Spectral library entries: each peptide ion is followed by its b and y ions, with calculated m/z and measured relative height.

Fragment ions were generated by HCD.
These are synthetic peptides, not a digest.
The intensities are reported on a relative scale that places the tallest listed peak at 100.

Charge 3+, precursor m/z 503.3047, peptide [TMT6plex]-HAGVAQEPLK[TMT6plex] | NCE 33
219.637	1	b2++
245.184	2	y2++
248.147	8	b3++
293.710	41	y3++
297.682	28	b4++
333.200	23	b5++
367.229	6	b1
376.276	52	y1
397.230	33	b6++
438.266	6	b2
461.751	16	b7++
489.360	22	y2
495.288	22	b3
510.277	3	b8++
586.413	100	y3
594.356	35	b4
665.393	35	b5
715.455	12	y4
793.452	12	b6
843.514	2	y5
922.494	11	b7

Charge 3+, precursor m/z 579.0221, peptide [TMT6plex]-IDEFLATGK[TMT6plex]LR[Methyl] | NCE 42
189.135	100	y1
302.219	8	y2
343.254	29	b1
358.753	8	y4++
409.276	8	y5++
444.795	12	y6++
458.281	69	b2
501.337	10	y7++
574.871	19	y8++
587.324	89	b3
639.393	22	y9++
659.477	1	y3
696.906	22	y10++
716.498	11	y4
717.424	12	b9++
734.392	71	b4
773.966	5	b10++
817.546	16	y5
847.476	26	b5
888.583	22	y6
918.513	12	b6
1001.667	12	y7
1019.561	3	b7
1076.583	3	b8
1148.735	6	y8
1277.778	4	y9
1392.805	7	y10

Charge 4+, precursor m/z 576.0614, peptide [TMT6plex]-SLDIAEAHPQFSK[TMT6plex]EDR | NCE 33
175.119	13	y1
290.146	6	y2
412.558	4	y8+++
458.244	6	y9+++
481.923	3	y10+++
505.777	4	y6++
524.937	1	y11+++
533.790	7	b8++
545.313	18	b3
548.616	1	y12+++
569.806	9	y7++
586.311	1	y13+++
618.333	100	y8++
658.397	13	b4
671.367	4	b14+++
686.862	6	y9++
709.709	9	b15+++
722.381	4	y10++
729.434	11	b5
786.902	4	y11++
822.421	3	y12++
858.477	17	b6
929.514	26	b7
1010.547	1	y6
1235.658	1	y8

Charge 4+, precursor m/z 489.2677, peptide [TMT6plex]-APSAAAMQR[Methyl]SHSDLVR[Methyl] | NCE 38
189.135	34	y1
288.203	6	y2
301.207	65	b1
370.706	2	y6++
398.260	3	b2
401.287	38	y3
419.556	7	y10+++
443.235	10	y11+++
466.914	6	y12+++
485.292	64	b3
499.281	9	y8++
516.314	15	y4
518.595	4	b13+++
556.329	100	b4
563.310	36	y9++
564.313	11	b9++
603.346	27	y5
607.829	6	b10++
627.366	39	b5
628.830	63	y10++
664.349	85	y11++
676.359	4	b11++
698.403	16	b6
699.867	42	y12++
735.386	11	y13++
740.405	6	y6
777.388	4	b13++
778.902	8	y14++
827.437	11	y7
829.444	4	b7

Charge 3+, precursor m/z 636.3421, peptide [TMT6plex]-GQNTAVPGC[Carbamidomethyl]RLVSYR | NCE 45
175.119	100	y1
287.192	32	b1
338.182	12	y2
397.238	3	y6++
415.250	64	b2
425.214	20	y3
477.253	3	y7++
524.283	25	y4
529.293	88	b3
554.290	18	y9++
603.824	5	y10++
635.830	5	b10++
637.367	26	y5
639.343	11	y11++
689.867	3	y12++
692.372	2	b11++
701.378	85	b5
746.888	3	y13++
785.422	2	b13++
800.446	24	b6
810.917	2	y14++
866.954	2	b14++
953.499	4	y7
954.521	3	b8
1107.573	8	y9
1114.551	3	b9

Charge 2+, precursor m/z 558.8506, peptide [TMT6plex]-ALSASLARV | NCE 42
118.086	4	y1
274.187	9	y2
301.207	73	b1
345.224	7	y3
414.291	33	b2
458.309	5	y4
500.311	32	b8++
501.323	33	b3
545.341	6	y5
572.361	51	b4
616.378	9	y6
659.393	100	b5
703.410	19	y7
772.477	27	b6
816.494	22	y8
843.514	21	b7

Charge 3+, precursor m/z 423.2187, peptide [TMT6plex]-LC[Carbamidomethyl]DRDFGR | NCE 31
175.119	37	y1
190.108	2	y3++
232.140	26	y2
325.672	99	y5++
343.254	34	b1
379.209	100	y3
383.186	7	y6++
387.710	15	b4++
445.224	71	b5++
463.201	16	y7++
494.236	48	y4
503.285	23	b2
518.758	11	b6++
547.269	41	b7++
618.312	52	b3

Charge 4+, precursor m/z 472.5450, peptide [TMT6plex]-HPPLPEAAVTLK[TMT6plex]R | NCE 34
175.119	10	y1
184.118	3	b1++
232.645	17	b2++
281.171	4	b3++
337.713	8	b4++
367.229	84	b1
373.758	2	y4++
405.254	8	y9+++
423.292	3	y5++
458.811	6	y6++
464.282	14	b2
494.329	30	y7++
507.650	4	y12+++
558.851	27	y8++
607.377	100	y9++
645.461	1	y3
663.919	6	y10++
674.419	6	b4
712.445	5	y11++
746.509	4	y4
845.577	3	y5
916.614	2	y6
987.651	4	y7
1116.694	2	y8
1213.747	2	y9

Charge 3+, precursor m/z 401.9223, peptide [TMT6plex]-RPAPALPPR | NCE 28
175.119	38	y1
185.116	9	y3++
193.639	13	b1++
272.172	4	y2
277.684	20	b3++
325.703	19	y6++
326.211	14	b4++
361.221	3	y7++
361.729	25	b5++
369.224	58	y3
386.271	6	b1
418.271	100	b6++
466.798	20	b7++
482.309	15	y4
515.324	4	b8++
553.346	17	y5
554.361	4	b3
650.398	26	y6
651.414	10	b4
722.451	6	b5
818.488	10	y8
835.535	7	b6

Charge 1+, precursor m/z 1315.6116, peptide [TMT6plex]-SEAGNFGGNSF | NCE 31
317.202	18	b1
446.245	60	b2
517.282	37	b3
574.303	34	b4
628.273	4	y6
688.346	100	b5
799.337	2	y8
835.415	57	b6
892.436	38	b7
949.458	31	b8
1063.501	49	b9
1150.533	25	b10

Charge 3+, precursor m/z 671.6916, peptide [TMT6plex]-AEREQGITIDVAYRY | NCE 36
182.081	5	y1
293.679	7	b3++
301.207	4	b1
338.182	5	y2
358.200	5	b4++
422.230	3	b5++
430.250	6	b2
450.740	8	b6++
501.246	4	y3
507.283	7	b7++
557.806	14	b8++
572.283	8	y4
614.348	6	b9++
649.841	2	y11++
671.351	48	y5
671.862	100	b10++
715.394	3	b4
721.396	16	b11++
756.915	16	b12++
786.378	13	y6
792.412	2	y13++
838.446	6	b13++
899.462	6	y7
900.474	4	b6
1000.510	10	y8
1113.594	2	y9
1114.605	2	b8
1170.615	3	y10